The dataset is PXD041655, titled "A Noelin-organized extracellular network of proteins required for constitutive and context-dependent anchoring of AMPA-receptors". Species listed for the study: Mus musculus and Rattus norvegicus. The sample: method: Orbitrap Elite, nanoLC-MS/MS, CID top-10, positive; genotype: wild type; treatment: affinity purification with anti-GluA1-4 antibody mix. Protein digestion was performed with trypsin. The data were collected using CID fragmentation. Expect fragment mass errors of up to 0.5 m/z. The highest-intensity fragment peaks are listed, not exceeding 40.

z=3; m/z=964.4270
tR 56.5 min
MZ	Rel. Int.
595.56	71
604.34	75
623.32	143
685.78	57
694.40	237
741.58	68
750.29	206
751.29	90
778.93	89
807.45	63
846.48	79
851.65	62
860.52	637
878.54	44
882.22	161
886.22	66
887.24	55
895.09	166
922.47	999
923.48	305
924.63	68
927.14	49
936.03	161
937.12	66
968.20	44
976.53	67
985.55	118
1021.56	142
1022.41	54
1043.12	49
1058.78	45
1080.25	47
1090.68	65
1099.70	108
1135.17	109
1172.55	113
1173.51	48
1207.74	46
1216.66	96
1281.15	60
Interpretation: NHEQLEGNERYEGYC[Trioxidation]VDLAYEIAK
P(correct): 90%
Not ruled out: nothing close
Modified residues: trioxidation on C15
Mass error: -4.3 ppm
Cleavages seen: 11 of 23
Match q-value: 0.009
Measured neutral mass: 2890.259 Da
Annotated peaks: y_5 at 623.32, b_11 2+ at 685.78, y_6 at 694.40, b_12 2+ at 750.29, b_13 2+ at 778.93, y_7 at 807.45, b_14 2+ at 860.52, y_8 at 922.47, y_8 iso1 at 923.48, b_15 2+ at 936.03, y_16 2+ or b_16 2+ at 985.55, y_9 at 1021.56, y_9 iso1 at 1022.41, b_18 2+ at 1099.70, b_19 2+ at 1135.17, y_10 at 1172.55, y_10 iso1 at 1173.51, b_20 2+ at 1216.66, b_21 2+ at 1281.15